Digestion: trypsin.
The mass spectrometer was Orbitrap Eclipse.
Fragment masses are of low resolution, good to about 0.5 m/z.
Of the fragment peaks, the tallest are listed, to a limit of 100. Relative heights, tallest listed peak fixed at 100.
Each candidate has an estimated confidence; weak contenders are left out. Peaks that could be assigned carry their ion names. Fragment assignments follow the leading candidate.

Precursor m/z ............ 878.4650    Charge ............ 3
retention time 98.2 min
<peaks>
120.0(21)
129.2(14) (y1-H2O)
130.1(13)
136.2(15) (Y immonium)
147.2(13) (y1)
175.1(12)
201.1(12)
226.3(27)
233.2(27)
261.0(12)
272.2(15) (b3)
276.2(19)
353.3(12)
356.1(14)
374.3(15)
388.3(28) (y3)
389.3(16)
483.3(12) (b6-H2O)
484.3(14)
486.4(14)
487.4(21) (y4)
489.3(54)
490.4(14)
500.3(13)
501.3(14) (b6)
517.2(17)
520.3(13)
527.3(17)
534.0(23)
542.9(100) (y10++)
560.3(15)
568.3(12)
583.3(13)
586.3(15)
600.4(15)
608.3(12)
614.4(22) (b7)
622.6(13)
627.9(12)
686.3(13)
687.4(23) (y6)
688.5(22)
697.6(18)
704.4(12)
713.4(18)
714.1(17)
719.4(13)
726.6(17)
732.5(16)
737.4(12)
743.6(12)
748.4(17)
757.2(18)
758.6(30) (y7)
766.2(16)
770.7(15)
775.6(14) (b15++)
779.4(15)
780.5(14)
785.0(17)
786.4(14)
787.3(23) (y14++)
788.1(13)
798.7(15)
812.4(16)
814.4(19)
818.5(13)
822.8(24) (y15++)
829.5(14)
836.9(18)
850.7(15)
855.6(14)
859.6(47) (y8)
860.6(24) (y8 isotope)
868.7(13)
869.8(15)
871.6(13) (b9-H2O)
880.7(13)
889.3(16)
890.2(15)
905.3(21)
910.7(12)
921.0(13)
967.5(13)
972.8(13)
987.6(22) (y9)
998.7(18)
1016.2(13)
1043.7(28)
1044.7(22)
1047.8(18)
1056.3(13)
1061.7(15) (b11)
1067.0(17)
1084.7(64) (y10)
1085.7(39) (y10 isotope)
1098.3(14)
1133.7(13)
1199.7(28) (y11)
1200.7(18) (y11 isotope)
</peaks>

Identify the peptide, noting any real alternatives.
1) LGTASAIQFTAPYLDPQTAEAVLQK, very high

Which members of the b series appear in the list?
b3, b6, b7, b11 and b15.

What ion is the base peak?
m/z 542.9 = y10++; the last 10 residues (PQTAEAVLQK), charge 2+.

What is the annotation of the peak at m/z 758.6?
At m/z 758.6 the ion is y7, which denotes the last 7 residues (AEAVLQK), charge 1+.